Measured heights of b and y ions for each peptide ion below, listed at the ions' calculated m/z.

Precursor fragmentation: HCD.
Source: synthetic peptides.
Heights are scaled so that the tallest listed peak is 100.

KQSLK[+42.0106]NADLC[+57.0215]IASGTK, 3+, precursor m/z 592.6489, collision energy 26
147.113 7 y1
248.160 3 y2
257.161 3 b2
288.671 3 y6++
305.182 8 y3
314.195 8 b5++
344.193 3 b3
368.687 19 y7++
371.216 15 b6++
392.214 23 y4
406.735 29 b7++
425.229 13 y8++
457.277 13 b4
463.251 57 y5
464.248 34 b8++
482.742 2 y9++
520.790 10 b9++
575.282 3 y11++
576.335 66 y6
600.806 6 b10++
627.382 27 b5
657.348 2 b11++
660.335 4 y12++
736.366 100 y7
741.425 20 b6
812.462 9 b7
815.417 2 b15++
849.450 44 y8
927.489 52 b8
964.477 47 y9
1035.514 9 y10
1040.573 17 b9
1149.557 7 y11
1200.604 7 b10

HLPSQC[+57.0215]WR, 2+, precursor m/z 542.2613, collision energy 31
175.119 1 y1
251.150 49 b2
417.190 3 y6++
473.732 1 y7++
736.320 2 y5
833.372 100 y6
946.456 6 y7

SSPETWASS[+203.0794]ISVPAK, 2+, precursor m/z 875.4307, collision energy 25
315.203 100 y3
401.167 16 b4
414.271 20 y4
501.303 22 y5
502.214 21 b5
688.294 24 b6
759.331 23 b7
904.499 26 y7
991.531 74 y8
1062.568 72 y9
1248.647 43 y10
1349.695 22 y11

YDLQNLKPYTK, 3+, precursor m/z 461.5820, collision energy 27
147.113 8 y1
248.160 7 y2
254.642 1 y4++
279.098 18 b2
392.182 3 b3
411.224 2 y3
432.253 7 y7++
496.282 18 y8++
508.277 35 y4
520.240 1 b4
552.824 62 y9++
610.338 100 y10++
634.283 1 b5
636.372 12 y5
749.456 6 y6
863.499 18 y7
991.557 5 y8

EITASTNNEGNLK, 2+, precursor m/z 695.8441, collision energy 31
147.113 13 y1
243.134 39 b2
260.197 7 y2
344.182 16 b3
415.219 6 b4
431.261 20 y4
560.304 7 y5
674.347 17 y6
788.390 28 y7
889.437 47 y8
976.469 100 y9
1047.506 49 y10
1148.554 63 y11

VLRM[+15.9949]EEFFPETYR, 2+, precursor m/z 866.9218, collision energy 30
175.119 100 y1
213.160 12 b2
338.182 10 y2
369.261 24 b3
439.230 54 y3
645.339 18 b5
665.325 66 y5
774.381 13 b6
812.394 37 y6
817.388 12 y12++
959.462 47 y7
1068.518 44 b8
1088.505 37 y8
1217.547 21 y9
1294.614 23 b10
1364.583 24 y10
1558.725 12 b12

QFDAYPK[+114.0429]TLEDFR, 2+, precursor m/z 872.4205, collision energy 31
175.119 3 y1
276.134 5 b2
322.187 38 y2
391.161 9 b3
437.214 4 y3
462.198 9 b4
560.293 40 y8++
566.257 4 y4
625.262 3 b5
641.825 7 y9++
679.341 5 y5
780.389 12 y6
1022.527 6 y7
1119.579 100 y8
1282.643 15 y9
1353.680 6 y10
1468.707 9 y11

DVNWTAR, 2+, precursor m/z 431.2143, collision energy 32
175.119 17 y1
215.103 19 b2
246.156 10 y2
329.146 5 b3
347.204 31 y3
533.283 38 y4
647.326 100 y5

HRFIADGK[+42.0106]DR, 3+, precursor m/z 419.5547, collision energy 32
147.587 14 b2++
175.119 41 y1
221.121 42 b3++
230.629 6 y3++
259.140 9 y4++
277.664 48 b4++
290.146 25 y2
294.167 28 b2
313.182 30 b5++
316.654 2 y5++
352.172 1 y6++
370.696 51 b6++
399.206 5 b7++
441.236 32 b3
460.251 12 y3
517.273 100 y4
541.773 4 b9++
554.320 29 b4
560.299 26 y9++
625.357 9 b5
632.300 84 y5
703.337 47 y6
740.384 7 b6
797.405 4 b7
816.421 3 y7
963.489 2 y8

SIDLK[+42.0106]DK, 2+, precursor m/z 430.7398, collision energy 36
147.113 31 y1
201.123 51 b2
262.140 63 y2
316.150 9 b3
432.245 78 y3
545.329 34 y4
660.356 100 y5

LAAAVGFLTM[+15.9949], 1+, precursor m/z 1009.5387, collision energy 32
166.053 23 y1
185.128 10 b2
256.166 34 b3
267.101 100 y2
327.203 38 b4
380.185 25 y3
426.271 11 b5
483.293 15 b6
527.253 8 y4
584.275 7 y5
630.361 17 b7
683.343 5 y6
743.445 3 b8
754.380 1 y7

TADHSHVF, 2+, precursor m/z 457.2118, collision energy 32
166.086 65 y1
173.092 40 b2
265.155 27 y2
325.138 74 b6++
371.169 16 y6++
374.672 19 b7++
402.214 18 y3
425.178 17 b4
512.210 19 b5
649.269 100 b6
741.331 38 y6
748.337 20 b7

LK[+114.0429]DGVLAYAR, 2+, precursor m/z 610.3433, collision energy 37
175.119 9 y1
246.156 5 y2
356.229 3 b2
409.219 8 y3
471.256 5 b3
480.257 14 y4
487.769 1 b8++
553.801 4 y9++
593.341 26 y5
627.346 2 b5
692.409 6 y6
749.430 54 y7
864.457 100 y8
1106.595 10 y9